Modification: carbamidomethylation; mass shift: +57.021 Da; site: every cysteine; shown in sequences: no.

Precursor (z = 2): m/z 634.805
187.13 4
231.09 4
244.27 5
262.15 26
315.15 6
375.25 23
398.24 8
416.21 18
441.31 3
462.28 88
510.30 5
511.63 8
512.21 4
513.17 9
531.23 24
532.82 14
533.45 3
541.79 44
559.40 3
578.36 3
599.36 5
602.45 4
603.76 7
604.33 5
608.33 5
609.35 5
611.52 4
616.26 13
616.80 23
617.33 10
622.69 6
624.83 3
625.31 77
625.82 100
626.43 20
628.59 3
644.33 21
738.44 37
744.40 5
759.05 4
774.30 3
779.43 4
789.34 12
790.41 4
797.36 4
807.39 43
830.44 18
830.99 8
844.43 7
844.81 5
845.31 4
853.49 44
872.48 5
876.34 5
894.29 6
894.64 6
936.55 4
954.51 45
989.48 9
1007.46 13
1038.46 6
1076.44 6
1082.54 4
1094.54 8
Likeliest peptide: ADQTDLYSLSR
P(correct): 0.99
Formula: C53H85N15O21 | Calculated mass: 1267.6044 Da | Bonds covered: 10 of 10 | Residues the ladder does not order: none
Matched peaks:
b2	187.13
y2	262.15
b3	315.15
y3	375.25
b4-H2O	398.24
b4	416.21
y4	462.28
b5-H2O	513.17
b5	531.23
y9-H2O²⁺	532.82
y9²⁺	541.79
y10²⁺	599.36
y5-NH3	608.33
y5	625.31
prec-H2O²⁺	625.82
b6	644.33
y6	738.44
b7-H2O	789.34
b7	807.39
y7	853.49
b8-H2O	876.34
b8	894.29
y8-H2O	936.55
y8	954.51
b9-H2O	989.48
b9	1007.46
b10-H2O	1076.44
y9	1082.54
b10	1094.54

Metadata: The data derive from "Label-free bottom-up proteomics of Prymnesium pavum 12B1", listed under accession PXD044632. organism=Prymnesium parvum. Bottom-up label-free proteomics of the haptophyte alga Prymnesium parvum strain 12B1, aimed at finding tryptic peptides that confirm expression of the putative giant PKZILLA polyketide synthase proteins. One cell pellet was digested and injected three times as technical replicates. Sample details: strain: 12B1; material: lyophilized cell pellet; extract: tryptic peptides (urea/SDS lysate). Protease used: trypsin. The mass spectrometer used was Orbitrap Fusion, with CID as the fragmentation method. MS2 resolution: low (0.5 m/z tolerance).